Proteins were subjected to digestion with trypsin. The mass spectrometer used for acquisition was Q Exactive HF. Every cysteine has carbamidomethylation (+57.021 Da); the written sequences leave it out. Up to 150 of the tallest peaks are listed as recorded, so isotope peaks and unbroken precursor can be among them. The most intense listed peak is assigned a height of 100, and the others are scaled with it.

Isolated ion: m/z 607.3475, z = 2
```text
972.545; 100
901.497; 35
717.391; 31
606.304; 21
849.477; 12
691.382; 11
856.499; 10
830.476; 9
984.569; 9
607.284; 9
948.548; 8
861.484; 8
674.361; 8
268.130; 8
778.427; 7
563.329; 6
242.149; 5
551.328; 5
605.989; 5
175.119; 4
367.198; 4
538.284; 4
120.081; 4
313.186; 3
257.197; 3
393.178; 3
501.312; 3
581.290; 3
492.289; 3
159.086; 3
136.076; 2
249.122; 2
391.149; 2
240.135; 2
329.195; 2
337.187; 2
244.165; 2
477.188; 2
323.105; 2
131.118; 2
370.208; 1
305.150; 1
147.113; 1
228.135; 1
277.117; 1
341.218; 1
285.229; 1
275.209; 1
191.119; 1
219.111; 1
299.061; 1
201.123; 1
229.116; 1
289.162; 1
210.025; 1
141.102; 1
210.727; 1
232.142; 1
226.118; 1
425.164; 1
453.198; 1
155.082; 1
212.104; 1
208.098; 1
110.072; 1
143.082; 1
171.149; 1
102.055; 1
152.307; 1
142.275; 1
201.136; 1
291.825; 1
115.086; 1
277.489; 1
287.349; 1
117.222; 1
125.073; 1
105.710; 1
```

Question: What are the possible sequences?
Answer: LQAALSEVLGGR
Estimated probability: 0.99

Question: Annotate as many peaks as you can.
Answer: y10 (972.545); y9 (901.497); y7 (717.391); y8 (830.476); b2 (242.149); y1 (175.119); b4-NH3 (367.198); b3 (313.186); y5 (501.312); internal LGG (228.135); internal LS (201.123); internal EV (229.116); y3 (289.162); y2 (232.142); internal AA (143.082); immonium E (102.055); internal AA-CO (115.086)

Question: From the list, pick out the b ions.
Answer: b2 and b3.